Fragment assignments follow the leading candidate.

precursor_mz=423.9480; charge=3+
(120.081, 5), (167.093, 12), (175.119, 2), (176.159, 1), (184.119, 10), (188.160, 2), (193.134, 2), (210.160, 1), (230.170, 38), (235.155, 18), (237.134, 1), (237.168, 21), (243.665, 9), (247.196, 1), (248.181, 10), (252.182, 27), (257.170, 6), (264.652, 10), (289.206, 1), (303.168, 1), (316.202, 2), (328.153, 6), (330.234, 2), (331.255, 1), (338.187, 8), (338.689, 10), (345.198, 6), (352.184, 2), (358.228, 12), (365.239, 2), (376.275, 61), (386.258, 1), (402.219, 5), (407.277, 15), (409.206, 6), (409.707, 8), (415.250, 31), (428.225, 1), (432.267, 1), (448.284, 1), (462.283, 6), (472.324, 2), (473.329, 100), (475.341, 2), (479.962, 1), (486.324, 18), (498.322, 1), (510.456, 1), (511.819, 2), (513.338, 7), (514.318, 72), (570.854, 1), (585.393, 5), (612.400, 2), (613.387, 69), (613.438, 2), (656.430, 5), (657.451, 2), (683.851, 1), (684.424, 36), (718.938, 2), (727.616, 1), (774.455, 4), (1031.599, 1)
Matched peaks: 230.170 whole tag, 237.168 y2++, 330.234 a1, 358.228 b1, 376.275 y1, 415.250 b2, 473.329 y2, 486.324 a3, 514.318 b3, 585.393 a4, 613.387 b4, 656.430 a5, 657.451 y4, 684.424 b5
Best match: (tmt)-QGVVALPK(tmt)
P(correct): 99%
Chemical formula: C53[13C]8H106N12[15N]2O14 | Calculated monoisotopic mass: 1268.8222 Da | Precursor error: -0.0 ppm

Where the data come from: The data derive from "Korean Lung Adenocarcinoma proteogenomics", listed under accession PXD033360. The origin of the sample is Homo sapiens. The protease used was trypsin. MS/MS on Q Exactive, fragmentation by HCD.